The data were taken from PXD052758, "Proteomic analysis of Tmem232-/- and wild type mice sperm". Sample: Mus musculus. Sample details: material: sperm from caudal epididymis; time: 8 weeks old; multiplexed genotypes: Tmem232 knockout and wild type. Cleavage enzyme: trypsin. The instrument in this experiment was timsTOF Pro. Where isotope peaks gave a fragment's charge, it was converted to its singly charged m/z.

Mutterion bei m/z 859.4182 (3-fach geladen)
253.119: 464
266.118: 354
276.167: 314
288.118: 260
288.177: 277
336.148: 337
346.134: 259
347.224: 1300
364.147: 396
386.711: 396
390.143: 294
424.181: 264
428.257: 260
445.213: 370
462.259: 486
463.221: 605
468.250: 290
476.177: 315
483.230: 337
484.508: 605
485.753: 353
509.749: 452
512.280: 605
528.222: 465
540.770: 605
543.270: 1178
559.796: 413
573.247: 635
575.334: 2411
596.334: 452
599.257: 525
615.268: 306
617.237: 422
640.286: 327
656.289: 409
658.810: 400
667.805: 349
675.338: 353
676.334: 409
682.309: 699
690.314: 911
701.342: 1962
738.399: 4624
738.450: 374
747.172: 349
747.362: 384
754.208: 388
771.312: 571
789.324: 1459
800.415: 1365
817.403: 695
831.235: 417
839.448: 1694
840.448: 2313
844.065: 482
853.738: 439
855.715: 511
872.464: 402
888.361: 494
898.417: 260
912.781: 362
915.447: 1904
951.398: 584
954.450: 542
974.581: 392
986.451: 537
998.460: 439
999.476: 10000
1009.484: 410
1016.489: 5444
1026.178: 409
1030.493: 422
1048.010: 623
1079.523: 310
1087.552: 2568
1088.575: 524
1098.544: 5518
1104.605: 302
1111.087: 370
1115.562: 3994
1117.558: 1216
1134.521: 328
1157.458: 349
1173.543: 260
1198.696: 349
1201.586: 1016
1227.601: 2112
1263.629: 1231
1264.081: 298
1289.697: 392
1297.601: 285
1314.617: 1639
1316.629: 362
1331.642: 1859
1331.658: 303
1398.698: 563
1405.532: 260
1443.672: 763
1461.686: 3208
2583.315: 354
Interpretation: KVN(deam)AEGTVDTVFSEVC(cam)TYLDSLK
Match confidence: 0.95
Calculated monoisotopic mass: 2575.2364 Da
Precursor error: -1.4 ppm
Intensity explained: 62%
Residues the ladder does not order: K1-E5, G6-T7, S21-K23
Peak identities:
y3 347.22
y4 462.26
y5 575.33
y5(2+) 288.18
y6 738.40
y7 839.45
y8 999.48
y9 1098.54
y10 1227.60
y11 1314.62
y12 1461.69
b5 543.27
b7 701.34
b8 800.42
b9 915.45
b10 1016.49
b11 1115.56
b13(2+) 675.34
y9-H2O(2+) 540.77
y11-NH3 1297.60
y12-H2O 1443.67
b9-NH3 898.42
b10-H2O 998.46
b13-H2O 1331.64
a11 1087.55
prec-NH3(3+) 853.74
EGT internal 288.12
FSE internal 364.15
SEVC(cam) internal 476.18